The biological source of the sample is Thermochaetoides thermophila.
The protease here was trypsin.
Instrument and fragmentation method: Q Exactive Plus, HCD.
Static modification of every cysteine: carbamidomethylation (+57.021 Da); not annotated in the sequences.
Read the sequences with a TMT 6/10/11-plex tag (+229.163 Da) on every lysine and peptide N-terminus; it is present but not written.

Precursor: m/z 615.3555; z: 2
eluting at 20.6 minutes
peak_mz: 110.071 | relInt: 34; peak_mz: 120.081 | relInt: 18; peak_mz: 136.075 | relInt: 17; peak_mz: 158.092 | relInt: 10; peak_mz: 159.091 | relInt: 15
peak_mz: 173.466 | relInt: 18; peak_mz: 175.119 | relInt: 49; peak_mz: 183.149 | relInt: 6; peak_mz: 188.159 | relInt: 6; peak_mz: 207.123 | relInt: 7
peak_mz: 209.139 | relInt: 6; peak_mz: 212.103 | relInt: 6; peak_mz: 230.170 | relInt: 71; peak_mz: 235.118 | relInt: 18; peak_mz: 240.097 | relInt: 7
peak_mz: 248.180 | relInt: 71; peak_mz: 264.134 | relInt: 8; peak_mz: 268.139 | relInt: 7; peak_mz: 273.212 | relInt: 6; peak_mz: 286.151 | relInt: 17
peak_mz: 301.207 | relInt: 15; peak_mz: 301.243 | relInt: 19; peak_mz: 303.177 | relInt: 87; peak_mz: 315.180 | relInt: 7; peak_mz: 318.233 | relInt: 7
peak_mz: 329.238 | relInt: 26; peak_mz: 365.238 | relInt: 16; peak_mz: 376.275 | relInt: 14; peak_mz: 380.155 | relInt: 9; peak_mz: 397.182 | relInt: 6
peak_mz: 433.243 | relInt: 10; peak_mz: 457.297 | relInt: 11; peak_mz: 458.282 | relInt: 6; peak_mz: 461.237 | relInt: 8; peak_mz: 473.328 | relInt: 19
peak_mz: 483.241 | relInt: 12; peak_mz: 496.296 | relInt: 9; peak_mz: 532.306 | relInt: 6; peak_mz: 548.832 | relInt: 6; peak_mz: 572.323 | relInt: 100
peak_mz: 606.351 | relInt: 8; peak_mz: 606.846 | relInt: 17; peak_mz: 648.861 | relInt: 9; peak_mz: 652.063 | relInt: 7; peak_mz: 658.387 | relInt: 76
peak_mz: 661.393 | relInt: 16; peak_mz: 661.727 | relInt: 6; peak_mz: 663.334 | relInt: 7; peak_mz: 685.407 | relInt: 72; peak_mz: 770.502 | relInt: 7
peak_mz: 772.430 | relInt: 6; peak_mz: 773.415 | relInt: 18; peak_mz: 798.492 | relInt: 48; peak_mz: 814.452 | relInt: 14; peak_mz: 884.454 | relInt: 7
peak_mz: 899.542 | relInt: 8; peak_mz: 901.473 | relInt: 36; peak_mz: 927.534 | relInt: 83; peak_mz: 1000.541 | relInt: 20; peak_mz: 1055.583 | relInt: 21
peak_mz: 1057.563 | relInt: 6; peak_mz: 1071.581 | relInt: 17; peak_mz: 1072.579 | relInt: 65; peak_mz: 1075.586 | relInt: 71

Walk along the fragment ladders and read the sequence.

The neutral mass is 1228.696 Da for the 2+ precursor at m/z 615.3555.

The y ions, taken from the C-terminus, build up from water plus a proton (19.018):
y1 175.119: +156.101 = R
y2 303.177: +128.058 = Q
y? 658.387: +355.210 = residues not identified by this step
y? 773.415: +115.028 = D
y? 901.473: +128.058 = Q
MH+ minus the last y ion: 328.23 = V with the terminal +229.16

b ions: N-terminus first, starting mass one proton (1.007):
b1 329.238: +328.231 = V with the terminal +229.16
b2 457.297: +128.059 = Q
b3 572.323: +115.026 = D
b4 685.407: +113.084 = L/I
b5 798.492: +113.085 = L/I
b6 927.534: +129.042 = E
b7 1055.583: +128.049 = Q
Taking water and the last b ion from MH+ leaves 156.11 = R

The matching sequence is VQDLIEQR, which has a calculated mass of 1228.698 Da. The mass differences alone cannot distinguish L from I.

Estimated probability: 99%
Annotated peaks:
158.092 → y1-NH3+
175.119 → y1+
230.170 → tag ion
286.151 → y2-NH3+
301.243 → a1+
303.177 → y2+
329.238 → b1+
457.297 → b2+
572.323 → b3+
606.351 → prec-H2O++
606.846 → prec-NH3++
658.387 → y5+
685.407 → b4+
773.415 → y6+
798.492 → b5+
884.454 → y7-NH3+
899.542 → a6+
901.473 → y7+
927.534 → b6+
1055.583 → b7+